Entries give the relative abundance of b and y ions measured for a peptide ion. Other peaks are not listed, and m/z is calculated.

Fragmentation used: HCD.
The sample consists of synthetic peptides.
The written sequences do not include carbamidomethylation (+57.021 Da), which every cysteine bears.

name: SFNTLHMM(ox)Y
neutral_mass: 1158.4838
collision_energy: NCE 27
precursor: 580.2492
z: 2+
mz: [182.081, 235.108, 329.117, 349.151, 450.198, 460.157, 489.712, 700.341, 710.300, 811.348, 831.382, 925.391, 978.417, 1072.459]
intensity: [18, 40, 6, 5, 5, 8, 2, 5, 21, 28, 6, 100, 7, 3]
ann: ["y1", "b2", "y2", "b3", "b4", "y3", "b8(2+)", "b6", "y5", "y6", "b7", "y7", "b8", "y8"]

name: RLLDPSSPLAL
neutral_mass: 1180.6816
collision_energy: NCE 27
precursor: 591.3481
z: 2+
mz: [132.102, 203.139, 298.182, 316.223, 383.277, 385.214, 413.276, 433.740, 490.282, 498.303, 500.308, 525.801, 595.356, 682.388, 684.393, 769.420, 866.473, 979.557, 1050.594]
intensity: [16, 42, 3, 1, 5, 3, 36, 38, 28, 33, 3, 31, 2, 11, 5, 100, 1, 76, 24]
ann: ["y1", "y2", "b5(2+)", "y3", "b3", "b7(2+)", "y4", "b8(2+)", "b9(2+)", "b4", "y5", "b10(2+)", "b5", "b6", "y7", "b7", "b8", "b9", "b10"]

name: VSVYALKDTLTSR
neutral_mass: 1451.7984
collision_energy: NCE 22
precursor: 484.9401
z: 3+
mz: [187.108, 262.151, 286.176, 363.199, 410.730, 467.272, 476.283, 489.269, 502.790, 577.330, 584.322, 633.856, 677.372, 692.357, 820.452, 977.530]
intensity: [23, 2, 2, 11, 4, 7, 4, 2, 22, 2, 70, 81, 100, 5, 2, 2]
ann: ["b2", "y2", "b3", "y3", "y7(2+)", "y8(2+)", "y4", "b9(2+)", "y9(2+)", "y5", "y10(2+)", "y11(2+)", "y12(2+)", "y6", "y7", "b9"]

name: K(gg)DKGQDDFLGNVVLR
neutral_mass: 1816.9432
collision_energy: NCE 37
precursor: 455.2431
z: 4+
mz: [175.119, 288.203, 358.172, 387.271, 393.691, 451.204, 486.340, 524.738, 600.383, 657.404, 671.347, 786.374, 901.401, 1048.469]
intensity: [63, 84, 7, 100, 4, 22, 21, 8, 11, 25, 6, 7, 35, 22]
ann: ["y1", "y2", "b2", "y3", "b6(2+)", "b7(2+)", "y4", "b8(2+)", "y5", "y6", "b5", "b6", "b7", "b8"]

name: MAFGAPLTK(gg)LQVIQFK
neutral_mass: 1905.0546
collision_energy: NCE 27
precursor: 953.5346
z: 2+
mz: [147.113, 203.085, 294.181, 407.175, 422.240, 478.212, 535.324, 634.392, 714.932, 750.451, 762.451, 778.962, 852.496, 875.535, 1117.673, 1144.618, 1218.720, 1331.805, 1428.857]
intensity: [5, 8, 12, 15, 17, 28, 18, 9, 100, 9, 14, 11, 22, 17, 14, 6, 15, 7, 80]
ann: ["y1", "b2", "y2", "b4", "y3", "b5", "y4", "y5", "y11(2+)", "y12(2+)", "y6", "y13(2+)", "y14(2+)", "y7", "y8", "b10", "y9", "y10", "y11"]

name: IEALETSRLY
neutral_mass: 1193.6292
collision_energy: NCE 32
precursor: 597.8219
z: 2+
mz: [182.081, 243.134, 295.165, 314.171, 427.255, 450.743, 451.266, 538.298, 639.346, 768.389, 881.473, 900.479, 952.510, 1081.552]
intensity: [6, 63, 2, 38, 2, 2, 3, 10, 45, 66, 40, 5, 100, 26]
ann: ["y1", "b2", "y2", "b3", "b4", "b8(2+)", "y3", "y4", "y5", "y6", "y7", "b8", "y8", "y9"]

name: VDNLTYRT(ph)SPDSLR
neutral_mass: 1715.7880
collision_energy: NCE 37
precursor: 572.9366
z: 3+
mz: [175.119, 215.103, 329.146, 375.235, 587.315, 638.290, 674.347, 694.832, 751.854, 809.367]
intensity: [64, 79, 36, 100, 31, 27, 45, 21, 75, 13]
ann: ["y1", "b2", "b3", "y3", "y5", "y10(2+)", "y6", "y11(2+)", "y12(2+)", "y13(2+)"]

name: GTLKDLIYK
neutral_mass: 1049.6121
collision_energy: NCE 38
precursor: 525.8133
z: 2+
mz: [147.113, 159.076, 272.160, 310.176, 390.237, 400.255, 423.260, 446.779, 515.282, 536.344, 628.366, 651.371, 741.451, 779.466, 892.550]
intensity: [90, 16, 3, 100, 8, 7, 13, 5, 35, 15, 58, 40, 18, 46, 16]
ann: ["y1", "b2", "b3", "y2", "y6(2+)", "b4", "y3", "y7(2+)", "b5", "y4", "b6", "y5", "b7", "y6", "y7"]

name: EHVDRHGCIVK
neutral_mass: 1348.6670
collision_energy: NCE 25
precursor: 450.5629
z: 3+
mz: [147.113, 246.181, 267.109, 357.192, 359.265, 366.177, 435.242, 481.204, 492.756, 496.212, 519.296, 542.290, 552.754, 576.317, 602.288, 610.819, 713.376]
intensity: [33, 6, 23, 1, 1, 5, 16, 1, 31, 27, 1, 100, 31, 8, 25, 7, 5]
ann: ["y1", "y2", "b2", "y6(2+)", "y3", "b3", "y7(2+)", "b4", "y8(2+)", "b8(2+)", "y4", "y9(2+)", "b9(2+)", "y5", "b10(2+)", "y10(2+)", "y6"]